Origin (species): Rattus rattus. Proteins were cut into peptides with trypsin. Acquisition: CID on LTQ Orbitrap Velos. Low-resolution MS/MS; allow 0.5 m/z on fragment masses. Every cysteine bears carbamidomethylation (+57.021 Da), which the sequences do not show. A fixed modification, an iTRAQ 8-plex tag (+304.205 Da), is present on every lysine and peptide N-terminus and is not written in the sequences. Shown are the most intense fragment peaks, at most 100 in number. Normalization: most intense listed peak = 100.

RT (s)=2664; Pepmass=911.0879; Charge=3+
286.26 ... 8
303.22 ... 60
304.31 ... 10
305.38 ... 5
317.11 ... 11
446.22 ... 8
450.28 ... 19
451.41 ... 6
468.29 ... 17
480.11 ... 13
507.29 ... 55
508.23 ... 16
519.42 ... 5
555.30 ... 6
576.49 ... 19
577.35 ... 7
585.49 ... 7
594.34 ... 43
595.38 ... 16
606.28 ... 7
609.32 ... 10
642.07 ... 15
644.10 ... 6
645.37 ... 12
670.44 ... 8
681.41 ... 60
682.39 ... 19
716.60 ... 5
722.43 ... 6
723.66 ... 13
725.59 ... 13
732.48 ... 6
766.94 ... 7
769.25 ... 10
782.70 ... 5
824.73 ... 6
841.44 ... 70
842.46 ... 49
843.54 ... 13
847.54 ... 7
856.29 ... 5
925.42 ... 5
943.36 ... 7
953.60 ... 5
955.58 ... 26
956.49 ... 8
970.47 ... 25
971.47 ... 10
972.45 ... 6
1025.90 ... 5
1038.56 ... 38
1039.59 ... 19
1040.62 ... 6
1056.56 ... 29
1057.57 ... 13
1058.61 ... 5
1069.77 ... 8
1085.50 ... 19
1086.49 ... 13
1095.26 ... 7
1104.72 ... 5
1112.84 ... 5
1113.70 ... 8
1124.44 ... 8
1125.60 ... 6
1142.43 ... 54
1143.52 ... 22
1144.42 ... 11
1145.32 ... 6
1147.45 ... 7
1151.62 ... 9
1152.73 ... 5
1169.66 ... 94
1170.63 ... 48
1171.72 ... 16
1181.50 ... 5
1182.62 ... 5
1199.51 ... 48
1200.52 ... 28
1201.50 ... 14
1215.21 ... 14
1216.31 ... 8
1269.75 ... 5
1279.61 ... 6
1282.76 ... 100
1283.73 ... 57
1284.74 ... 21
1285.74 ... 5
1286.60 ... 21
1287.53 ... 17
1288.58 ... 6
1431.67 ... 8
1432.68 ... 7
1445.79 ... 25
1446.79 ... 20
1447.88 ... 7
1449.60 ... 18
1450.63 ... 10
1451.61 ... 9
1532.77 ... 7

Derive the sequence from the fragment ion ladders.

At charge 3+, a precursor m/z of 911.0879 gives a neutral mass of 2730.242 Da.

In the y series, reading runs from the C-terminus and begins at water plus a proton (19.018):
y2 303.22: +284.20 = a gap that may be F + H, or H + M(+15.99), or Q + R (this step gives no order)
y3 450.28: +147.06 = F
y4 507.29: +57.01 = G
y5 594.34: +87.05 = S
y6 681.41: +87.07 = S
y7 841.44: +160.03 = C(+57.02)
y8 970.47: +129.03 = E
y9 1085.50: +115.03 = D
y10 1142.43: +56.93 = G
y11 1199.51: +57.08 = G
y12 1286.60: +87.09 = S
y13 1449.60: +163.00 = Y
Taking the last y ion from MH+ leaves 1281.65 = a gap, left open

We read the b series from the N-terminus, starting from a proton (1.007):
b1 468.29: +467.28 = Y with the terminal +304.21
b2 555.30: +87.01 = S
b3 670.44: +115.14 = D
b? 955.58: +285.14 = a gap that may be E + R, or V + W (this step gives no order)
b? 1056.56: +100.98 = T
b? 1169.66: +113.10 = L/I
b? 1282.76: +113.10 = L/I
b? 1445.79: +163.03 = Y
b? 1532.77: +86.98 = S

That gives YSD[285.14]TLLYSGGDECSSGF[284.20]; these steps do not settle the rest. L is written for L/I.

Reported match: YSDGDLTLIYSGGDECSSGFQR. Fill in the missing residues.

285.14: GDL, 285.132 by calculation
284.20: QR, 284.160 by calculation
The whole peptide comes to 2730.239 Da, against 2730.242 measured.

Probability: 99%
Labelled peaks: 1282.76 = b9 | 1169.66 = b8 | 841.44 = y7 | 303.22 = y2 | 681.41 = y6 | 1283.73 = b9 13C | 507.29 = y4 | 1142.43 = y10 | 1170.63 = b8 13C | 1199.51 = y11 | 594.34 = y5 | 1038.56 = b7-H2O | 1056.56 = b7 | 1200.52 = y11 13C | 955.58 = b6 | 970.47 = y8 | 1445.79 = b10 | 1143.52 = y10 13C | 1286.60 = y12 | 1446.79 = b10 13C | 682.39 = y6 13C | 450.28 = y3 | 1039.59 = b7-H2O 13C | 1085.50 = y9 | 1449.60 = y13 | 468.29 = b1 | 1287.53 = y12 13C | 508.23 = y4 13C | 595.38 = y5 13C | 642.07 = b9^2 | 1215.21 = b20^2 | 1086.49 = y9 13C | 1057.57 = b7 13C | 723.66 = b10^2 | 725.59 = y13^2 | 971.47 = y8 13C | 1450.63 = y13 13C | 1151.62 = b8-H2O | 956.49 = b6 13C | 1069.77 = b17^2 | 670.44 = b3 | 286.26 = y2-NH3 | 766.94 = b11^2 | 1532.77 = b11 | 451.41 = y3 13C | 555.30 = b2 | 1152.73 = b8-H2O 13C | 1181.50 = y11-H2O